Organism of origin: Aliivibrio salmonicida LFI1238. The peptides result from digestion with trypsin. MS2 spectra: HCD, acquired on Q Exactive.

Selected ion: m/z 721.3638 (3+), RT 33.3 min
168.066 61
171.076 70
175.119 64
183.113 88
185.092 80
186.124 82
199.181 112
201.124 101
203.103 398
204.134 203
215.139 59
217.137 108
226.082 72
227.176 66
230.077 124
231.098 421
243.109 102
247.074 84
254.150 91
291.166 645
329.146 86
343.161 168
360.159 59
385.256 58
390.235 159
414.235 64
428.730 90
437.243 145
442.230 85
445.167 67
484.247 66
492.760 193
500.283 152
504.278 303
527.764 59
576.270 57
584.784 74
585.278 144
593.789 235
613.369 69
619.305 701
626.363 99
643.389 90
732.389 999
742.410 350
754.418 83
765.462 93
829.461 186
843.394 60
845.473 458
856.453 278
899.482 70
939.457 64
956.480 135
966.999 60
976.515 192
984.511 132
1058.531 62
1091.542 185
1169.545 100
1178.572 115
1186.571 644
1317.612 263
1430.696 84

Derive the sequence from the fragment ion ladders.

Neutral precursor mass: 2161.070 Da, from m/z 721.3638 at charge 3+.

y fragments, read from the C-terminus, starting with one water and one proton (19.018):
y2 204.134: +185.116 = a gap that could be G + K
y3 291.166: +87.032 = S
y4 390.235: +99.069 = V
y5 504.278: +114.043 = N
y6 619.305: +115.027 = D
y7 732.389: +113.084 = L/I
y8 845.473: +113.084 = L/I
y9 976.515: +131.042 = M
y10 1091.542: +115.027 = D
y11 1178.572: +87.030 = S
Last y -> MH+ (whole peptide): 983.50 = a gap, left open

Here is the b series, read from the N-terminus and starting from a proton (1.007):
b2 231.098: +230.091 = a gap that could be E + T, or M + V
b4 500.283: +269.185 = a gap that could be L/I + R
b5 613.369: +113.086 = L/I
b6 742.410: +129.041 = E
b7 856.453: +114.043 = N
b8 984.511: +128.058 = Q
b10 1186.571: +202.060 = a gap that could be A + M, or D + S
b11 1317.612: +131.041 = M
b12 1430.696: +113.084 = L/I

From these steps alone: [gap 230.091][gap 269.185]LENQSDMLLDNVS[gap 185.116]. Any L could be I.

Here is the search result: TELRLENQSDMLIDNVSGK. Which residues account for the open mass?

TE accounts for the 230.091 gap (calc. 230.090).
LR accounts for the 269.185 gap (calc. 269.185).
GK accounts for the 185.116 gap (calc. 185.116).
The peptide's calculated mass is 2161.068 Da.

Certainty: high, 99%
Interpreted peaks:
y(2)-H2O	186.12
int. LI-CO	199.18
a(2)	203.10
y(2)	204.13
int. LI	227.18
int. DN	230.08
b(2)	231.10
int. NQ	243.11
int. DM	247.07
y(3)	291.17
int. DNV	329.15
int. IDN	343.16
int. DML	360.16
y(4)	390.24
y(8)-H2O²⁺	414.24
b(7)²⁺	428.73
int. IDNV	442.23
int. NQSD	445.17
b(8)-NH3²⁺	484.25
b(8)²⁺	492.76
b(4)	500.28
y(5)	504.28
b(9)-NH3²⁺	527.76
b(10)-H2O²⁺	584.78
b(10)-NH3²⁺	585.28
b(10)²⁺	593.79
b(5)	613.37
y(6)	619.31
y(7)	732.39
b(6)	742.41
y(8)	845.47
b(7)	856.45
y(9)	976.52
b(8)	984.51
y(10)	1091.54
b(10)-NH3	1169.55
y(11)	1178.57
b(10)	1186.57
b(11)	1317.61
b(12)	1430.70